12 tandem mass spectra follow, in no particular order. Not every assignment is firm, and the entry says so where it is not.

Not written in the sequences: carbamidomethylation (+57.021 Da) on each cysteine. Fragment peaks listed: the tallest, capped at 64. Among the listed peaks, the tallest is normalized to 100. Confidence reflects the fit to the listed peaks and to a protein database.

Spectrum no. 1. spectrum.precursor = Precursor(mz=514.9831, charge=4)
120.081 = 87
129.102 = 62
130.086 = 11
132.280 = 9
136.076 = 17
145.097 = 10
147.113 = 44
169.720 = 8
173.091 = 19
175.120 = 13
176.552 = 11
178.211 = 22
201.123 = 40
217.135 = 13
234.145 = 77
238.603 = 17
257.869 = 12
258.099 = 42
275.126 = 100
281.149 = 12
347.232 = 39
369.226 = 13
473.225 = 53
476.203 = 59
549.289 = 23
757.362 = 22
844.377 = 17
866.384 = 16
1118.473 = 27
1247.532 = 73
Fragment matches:
immonium F	120.081
y1-H2O	129.102
y1-NH3	130.086
immonium Y	136.076
y1	147.113
int(LS)	201.123
y2	234.145
b4^2	238.603
b2	275.126
y3	347.232
b4	476.203
y5	549.289
b7	866.384
b9	1118.473
b10	1247.532
Ranking: {"HHSNINYHDEFNSDLSK": "99%"}

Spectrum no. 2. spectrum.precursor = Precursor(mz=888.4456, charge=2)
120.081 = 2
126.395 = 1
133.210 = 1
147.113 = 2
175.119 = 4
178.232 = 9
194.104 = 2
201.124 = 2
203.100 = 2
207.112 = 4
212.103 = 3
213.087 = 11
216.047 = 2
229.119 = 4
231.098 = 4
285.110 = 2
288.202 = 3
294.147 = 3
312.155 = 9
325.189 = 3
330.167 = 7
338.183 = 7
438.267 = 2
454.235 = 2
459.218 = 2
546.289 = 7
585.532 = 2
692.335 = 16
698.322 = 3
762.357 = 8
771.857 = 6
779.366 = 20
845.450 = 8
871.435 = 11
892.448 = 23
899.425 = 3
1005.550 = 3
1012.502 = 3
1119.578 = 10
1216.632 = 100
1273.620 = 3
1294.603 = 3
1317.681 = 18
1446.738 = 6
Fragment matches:
y1	175.119
int(TV)	201.124
a2	203.100
int(PN)	212.103
b2-H2O	213.087
int(VE)	229.119
b2	231.098
b3-H2O	312.155
int(PNI)	325.189
b3	330.167
y2	338.183
y5	692.335
y6	779.366
y7	892.448
y8	1005.550
y9	1119.578
y10	1216.632
y11	1317.681
y12	1446.738
Ranking: {"ETVETPNILSPQEYR": "99%"}

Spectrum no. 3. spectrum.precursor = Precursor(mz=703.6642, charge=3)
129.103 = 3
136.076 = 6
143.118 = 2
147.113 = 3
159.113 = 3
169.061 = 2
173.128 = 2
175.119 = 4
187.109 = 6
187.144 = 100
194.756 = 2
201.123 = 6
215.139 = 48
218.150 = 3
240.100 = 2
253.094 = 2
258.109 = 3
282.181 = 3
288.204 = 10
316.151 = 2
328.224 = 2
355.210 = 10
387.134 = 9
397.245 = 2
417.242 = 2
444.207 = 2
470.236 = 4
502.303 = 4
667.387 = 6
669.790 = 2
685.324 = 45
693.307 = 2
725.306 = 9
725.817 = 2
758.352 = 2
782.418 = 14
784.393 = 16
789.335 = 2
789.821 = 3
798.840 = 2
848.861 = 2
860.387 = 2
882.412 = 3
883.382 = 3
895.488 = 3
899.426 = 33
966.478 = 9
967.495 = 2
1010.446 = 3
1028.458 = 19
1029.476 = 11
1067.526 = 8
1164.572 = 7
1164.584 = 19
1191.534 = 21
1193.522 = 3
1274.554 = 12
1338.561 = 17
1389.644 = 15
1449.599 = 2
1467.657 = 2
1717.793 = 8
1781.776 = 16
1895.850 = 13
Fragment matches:
y1-H2O	129.103
immonium Y	136.076
y1	147.113
int(SV-CO)	159.113
int(SV)	187.109
a2	187.144
y2-NH3	201.123
b2	215.139
y2	218.150
int(EQ-H2O)	240.100
int(DH)	253.094
int(EQ)	258.109
int(SVE)	316.151
b3	328.224
y3	355.210
b4-H2O	397.245
int(SVEQ)	444.207
y4	470.236
y11^2	669.790
y6	685.324
y12-NH3^2	725.306
y7	784.393
y13-H2O^2	789.335
y13-NH3^2	789.821
y8-NH3	882.412
y8	899.426
y9-H2O	1010.446
y9	1028.458
y10	1191.534
b10-NH3	1193.522
y11	1338.561
y12-NH3	1449.599
y15	1781.776
Ranking: {"TLLSVEQM[+15.9949]YEDVSQDHAK": "99%"}

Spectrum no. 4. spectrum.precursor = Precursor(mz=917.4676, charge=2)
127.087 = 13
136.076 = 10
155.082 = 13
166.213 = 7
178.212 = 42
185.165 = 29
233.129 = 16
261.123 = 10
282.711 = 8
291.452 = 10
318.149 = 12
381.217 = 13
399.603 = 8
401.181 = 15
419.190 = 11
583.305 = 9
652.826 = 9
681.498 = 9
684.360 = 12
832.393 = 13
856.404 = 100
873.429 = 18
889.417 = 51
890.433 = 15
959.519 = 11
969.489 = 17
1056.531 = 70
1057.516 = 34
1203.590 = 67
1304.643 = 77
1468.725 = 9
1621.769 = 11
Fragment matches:
int(GP-CO)	127.087
immonium Y	136.076
int(GP)	155.082
a2	185.165
int(PY-CO)	233.129
int(PY)	261.123
y3	381.217
y5	583.305
y12^2	652.826
y6	684.360
y8	856.404
y9	969.489
y10	1056.531
y11	1203.590
y12	1304.643
y15	1621.769
Ranking: {"VLGPYTFSIGDTTTFSK": "99%"}

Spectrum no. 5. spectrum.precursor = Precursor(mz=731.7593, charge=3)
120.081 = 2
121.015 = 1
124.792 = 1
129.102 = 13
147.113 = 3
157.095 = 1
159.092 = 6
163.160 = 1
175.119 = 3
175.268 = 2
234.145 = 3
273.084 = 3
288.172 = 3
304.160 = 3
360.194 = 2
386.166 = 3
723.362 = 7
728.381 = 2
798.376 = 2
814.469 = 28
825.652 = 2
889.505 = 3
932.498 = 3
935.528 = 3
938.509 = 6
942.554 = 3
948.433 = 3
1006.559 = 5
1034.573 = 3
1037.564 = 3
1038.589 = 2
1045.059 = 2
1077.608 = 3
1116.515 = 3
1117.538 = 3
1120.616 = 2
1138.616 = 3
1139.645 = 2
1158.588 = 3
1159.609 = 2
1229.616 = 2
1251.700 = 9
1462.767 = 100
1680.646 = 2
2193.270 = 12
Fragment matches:
immonium F	120.081
y1-H2O	129.102
y1	147.113
b6	728.381
y8	814.469
b8	938.509
y9	942.554
b9	1037.564
b10-H2O	1120.616
b10	1138.616
y11-NH3	1139.645
b11	1251.700
Ranking: {"RPPFETPLVTLKPSVAEALK": "90%"}

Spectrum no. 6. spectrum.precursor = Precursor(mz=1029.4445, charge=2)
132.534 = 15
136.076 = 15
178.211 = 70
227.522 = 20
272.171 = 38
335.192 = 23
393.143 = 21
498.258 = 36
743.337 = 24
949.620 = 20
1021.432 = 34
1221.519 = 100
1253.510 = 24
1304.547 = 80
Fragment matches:
immonium Y	136.076
y3	335.192
int(YDN)	393.143
y4	498.258
y6	743.337
y8	1021.432
y10	1221.519
y11-CH4SO	1304.547
Ranking: {"LAGGYDLM[+15.9949]AEYDNMYSTK": "90%"}

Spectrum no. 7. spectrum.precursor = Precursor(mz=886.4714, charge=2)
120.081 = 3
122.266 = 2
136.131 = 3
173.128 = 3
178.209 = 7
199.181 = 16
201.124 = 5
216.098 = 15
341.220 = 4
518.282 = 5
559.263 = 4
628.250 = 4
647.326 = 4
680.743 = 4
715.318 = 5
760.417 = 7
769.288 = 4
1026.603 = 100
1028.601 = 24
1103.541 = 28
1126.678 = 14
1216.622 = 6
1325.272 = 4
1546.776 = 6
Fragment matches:
a2	199.181
b3	341.220
y4	518.282
y5	647.326
y6	760.417
y9	1103.541
y10	1216.622
Ranking: {"ILNTNIDDILEEIEK": "90%"}

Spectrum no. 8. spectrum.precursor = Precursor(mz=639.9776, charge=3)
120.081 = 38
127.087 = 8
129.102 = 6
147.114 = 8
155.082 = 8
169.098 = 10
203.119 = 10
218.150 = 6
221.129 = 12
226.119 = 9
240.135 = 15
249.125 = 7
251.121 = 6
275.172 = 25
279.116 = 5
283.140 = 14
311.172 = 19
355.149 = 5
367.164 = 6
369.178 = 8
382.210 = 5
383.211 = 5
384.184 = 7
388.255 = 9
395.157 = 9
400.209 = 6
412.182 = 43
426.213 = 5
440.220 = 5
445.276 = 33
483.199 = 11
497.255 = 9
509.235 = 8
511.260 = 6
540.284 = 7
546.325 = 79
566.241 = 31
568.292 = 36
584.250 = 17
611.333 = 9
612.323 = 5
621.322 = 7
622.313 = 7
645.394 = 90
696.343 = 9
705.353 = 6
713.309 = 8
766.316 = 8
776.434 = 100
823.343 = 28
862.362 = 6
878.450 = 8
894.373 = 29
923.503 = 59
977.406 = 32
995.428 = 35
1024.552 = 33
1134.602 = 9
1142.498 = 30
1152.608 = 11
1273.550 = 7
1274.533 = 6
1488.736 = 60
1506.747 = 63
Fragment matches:
immonium F	120.081
a2	127.087
y1-H2O	129.102
y1	147.114
b2	155.082
y2	218.150
int(TF-CO)	221.129
int(PQ)	226.119
int(TF)	249.125
int(FM-CO)	251.121
y3	275.172
int(FM)	279.116
b3	283.140
y4	388.255
b4-NH3	395.157
b4	412.182
y5	445.276
int(PPCGA)	483.199
b5	509.235
y6	546.325
y12-NH3^2	568.292
int(PPCGAT)	584.250
y7	645.394
y14-H2O^2	696.343
y14^2	705.353
b7	766.316
y8	776.434
b8	823.343
b9	894.373
y9	923.503
b10-H2O	977.406
b10	995.428
y10	1024.552
y12-H2O	1134.602
b11	1142.498
y12	1152.608
b12	1273.550
y15-H2O	1488.736
y15	1506.747
Ranking: {"GPQEPPCGATFMVTGLGAK": "98%"}

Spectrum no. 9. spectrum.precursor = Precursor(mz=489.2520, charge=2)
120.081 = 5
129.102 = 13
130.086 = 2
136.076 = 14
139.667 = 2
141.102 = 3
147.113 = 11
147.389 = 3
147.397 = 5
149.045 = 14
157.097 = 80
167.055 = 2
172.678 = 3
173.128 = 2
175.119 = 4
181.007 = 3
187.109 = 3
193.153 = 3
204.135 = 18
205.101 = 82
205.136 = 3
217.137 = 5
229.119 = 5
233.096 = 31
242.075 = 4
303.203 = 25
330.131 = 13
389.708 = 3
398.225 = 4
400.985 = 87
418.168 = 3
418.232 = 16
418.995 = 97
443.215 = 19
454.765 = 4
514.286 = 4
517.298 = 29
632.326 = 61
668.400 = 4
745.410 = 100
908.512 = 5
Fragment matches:
y1-H2O	129.102
y1-NH3	130.086
y1	147.113
int(VG)	157.097
y2-NH3	187.109
y2	204.135
a2	205.101
y2 iso1	205.136
int(ID)	229.119
b2	233.096
y3	303.203
int(DVD)	330.131
y4	418.232
int(IDVD)	443.215
y5	517.298
y6	632.326
y7	745.410
Ranking: {"TMIDVDVGK": "99%"}

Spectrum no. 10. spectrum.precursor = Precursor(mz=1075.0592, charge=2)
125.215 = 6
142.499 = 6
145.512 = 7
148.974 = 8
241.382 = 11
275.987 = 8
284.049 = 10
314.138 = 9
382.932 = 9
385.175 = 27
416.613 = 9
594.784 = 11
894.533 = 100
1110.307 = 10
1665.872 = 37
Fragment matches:
b3	314.138
b4	385.175
y8	894.533
y15	1665.872
Ranking: {"SPEAVPMETEALPPPLETIK": "60%"}

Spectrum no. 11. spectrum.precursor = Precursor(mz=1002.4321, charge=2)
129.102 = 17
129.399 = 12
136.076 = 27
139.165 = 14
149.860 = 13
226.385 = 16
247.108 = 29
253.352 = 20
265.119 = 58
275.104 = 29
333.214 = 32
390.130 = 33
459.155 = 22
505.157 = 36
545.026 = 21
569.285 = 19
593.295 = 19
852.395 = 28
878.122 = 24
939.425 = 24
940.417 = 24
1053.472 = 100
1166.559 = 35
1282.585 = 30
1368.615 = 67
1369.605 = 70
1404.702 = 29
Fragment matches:
y1-H2O	129.102
immonium Y	136.076
a2	265.119
b2-H2O	275.104
y3	333.214
b3-H2O	390.130
b4-H2O	505.157
y5	593.295
y7	852.395
y8	939.425
y9	1053.472
y10	1166.559
y12	1368.615
Ranking: {"EYDDLSDLNSMQMESVK": "90%"}

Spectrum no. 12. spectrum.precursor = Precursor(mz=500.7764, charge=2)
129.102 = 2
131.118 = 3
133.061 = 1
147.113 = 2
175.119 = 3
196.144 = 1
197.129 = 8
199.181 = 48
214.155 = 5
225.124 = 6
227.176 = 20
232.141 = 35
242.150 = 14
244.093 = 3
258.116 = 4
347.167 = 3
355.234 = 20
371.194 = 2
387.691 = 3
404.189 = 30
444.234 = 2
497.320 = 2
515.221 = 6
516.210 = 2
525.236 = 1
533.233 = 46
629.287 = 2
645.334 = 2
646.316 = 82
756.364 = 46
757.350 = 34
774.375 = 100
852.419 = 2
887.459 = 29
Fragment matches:
y1	175.119
a2	199.181
int(LQ-CO)	214.155
b2	227.176
y2	232.141
int(LQ)	242.150
y5-H2O^2	258.116
y3	347.167
b3	355.234
int(QLE)	371.194
y7^2	387.691
y4	404.189
y8^2	444.234
y5-H2O	515.221
y5-NH3	516.210
y5	533.233
y6-NH3	629.287
y6	646.316
y7-H2O	756.364
y7-NH3	757.350
y7	774.375
y8	887.459
Ranking: {"ILQLEGDGR": "99%"}

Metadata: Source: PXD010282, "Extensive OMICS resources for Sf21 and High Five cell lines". Species listed for the study: Spodoptera frugiperda and Trichoplusia ni. The peptides come from proteins digested with trypsin. Note that fragments of known charge are reported as if singly charged.